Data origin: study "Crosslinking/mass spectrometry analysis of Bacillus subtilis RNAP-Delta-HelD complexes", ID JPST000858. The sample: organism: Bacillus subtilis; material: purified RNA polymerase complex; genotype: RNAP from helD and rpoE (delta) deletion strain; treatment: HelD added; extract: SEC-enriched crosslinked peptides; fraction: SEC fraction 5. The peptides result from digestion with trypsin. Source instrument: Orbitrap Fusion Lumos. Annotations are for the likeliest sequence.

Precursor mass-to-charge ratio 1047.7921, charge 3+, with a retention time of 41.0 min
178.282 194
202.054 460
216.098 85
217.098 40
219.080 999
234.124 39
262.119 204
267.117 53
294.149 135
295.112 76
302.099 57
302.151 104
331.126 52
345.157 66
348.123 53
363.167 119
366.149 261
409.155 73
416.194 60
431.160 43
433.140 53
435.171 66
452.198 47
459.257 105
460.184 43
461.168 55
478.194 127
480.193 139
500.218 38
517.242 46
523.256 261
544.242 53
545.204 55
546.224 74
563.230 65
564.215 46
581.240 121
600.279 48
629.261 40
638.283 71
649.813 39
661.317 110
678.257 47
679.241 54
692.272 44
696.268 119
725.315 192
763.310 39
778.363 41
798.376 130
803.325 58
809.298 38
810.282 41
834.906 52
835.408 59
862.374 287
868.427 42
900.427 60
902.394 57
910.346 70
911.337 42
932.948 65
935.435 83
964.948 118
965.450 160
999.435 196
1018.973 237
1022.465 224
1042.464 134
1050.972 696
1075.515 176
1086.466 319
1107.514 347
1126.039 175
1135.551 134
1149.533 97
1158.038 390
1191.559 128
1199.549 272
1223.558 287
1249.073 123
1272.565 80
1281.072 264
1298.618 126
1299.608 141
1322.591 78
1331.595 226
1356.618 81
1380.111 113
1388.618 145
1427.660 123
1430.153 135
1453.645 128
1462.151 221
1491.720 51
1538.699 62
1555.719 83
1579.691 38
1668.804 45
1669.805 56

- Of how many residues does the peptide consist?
  Peptide length = 27 residues.

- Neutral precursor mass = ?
  Taking the proton mass 1.00728 off the m/z and then multiplying by 3 gives 3140.354 Da.

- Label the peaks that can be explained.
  {"294.15": "y2 +M[+15.9949]K", "523.26": "y4 +TQ", "638.28": "y5 +D", "725.32": "y6 +S", "862.37": "y7 +H", "999.44": "y8 +H", "500.22": "y8++", "1086.47": "y9 +S", "1199.55": "y10 +L", "600.28": "y10++", "1298.62": "y11 +V", "649.81": "y11++", "1427.66": "y12 +E", "1555.72": "y13 +Q", "778.36": "y13++", "1668.80": "y14 +L", "834.91": "y14++", "900.43": "y15++ +M", "964.95": "y16++ +E", "1022.47": "y17++ +D", "1050.97": "y18++ +G", "1107.51": "y19++ +I", "1158.04": "y20++ +T", "1223.56": "y21++ +M", "1281.07": "y22++ +D", "1331.60": "y23++ +T", "1388.62": "y24++ +N", "1462.15": "y25++ +F", "219.08": "b2 +AM[+15.9949]", "366.15": "b3 +F", "480.19": "b4 +N", "581.24": "b5 +T", "696.27": "b6 +D", "459.26": "y4-CH4SO", "661.32": "y6-CH4SO", "798.38": "y7-CH4SO", "935.44": "y8-CH4SO", "1135.55": "y10-CH4SO", "1491.72": "y13-CH4SO", "1538.70": "y13-NH3", "868.43": "y15-CH4SO++", "932.95": "y16-CH4SO++", "1018.97": "y18-CH4SO++", "1042.46": "y18-NH3++", "1075.52": "y19-CH4SO++", "1126.04": "y20-CH4SO++", "1149.53": "y20-NH3++", "1191.56": "y21-CH4SO++", "1249.07": "y22-CH4SO++", "1272.57": "y22-NH3++", "1322.59": "y23-H2O++", "1356.62": "y24-CH4SO++", "1380.11": "y24-NH3++", "1430.15": "y25-CH4SO++", "1453.65": "y25-NH3++", "302.15": "b3-CH4SO", "416.19": "b4-CH4SO", "517.24": "b5-CH4SO", "563.23": "b5-H2O", "564.22": "b5-NH3", "678.26": "b6-H2O", "679.24": "b6-NH3", "763.31": "b7-CH4SO", "809.30": "b7-H2O", "810.28": "b7-NH3", "910.35": "b8-H2O", "911.34": "b8-NH3", "452.20": "a4", "216.10": "internal-NT", "234.12": "internal-FN-CO", "262.12": "internal-FN", "267.12": "internal-M[+15.9949]F-CO", "295.11": "internal-M[+15.9949]F", "302.10": "internal-GDE", "331.13": "internal-NTD", "345.16": "internal-FNT-H2O", "348.12": "internal-TDM", "363.17": "internal-FNT", "409.16": "internal-M[+15.9949]FN", "433.14": "internal-GDEM", "478.19": "internal-FNTD", "835.41": "y14++ M+1", "965.45": "y16++ M+1", "1669.81": "y14 M+1"}

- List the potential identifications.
  1. AM[+15.9949]FNTDMTIGDEMLQEVLSHHSDTQM[+15.9949]K (99%)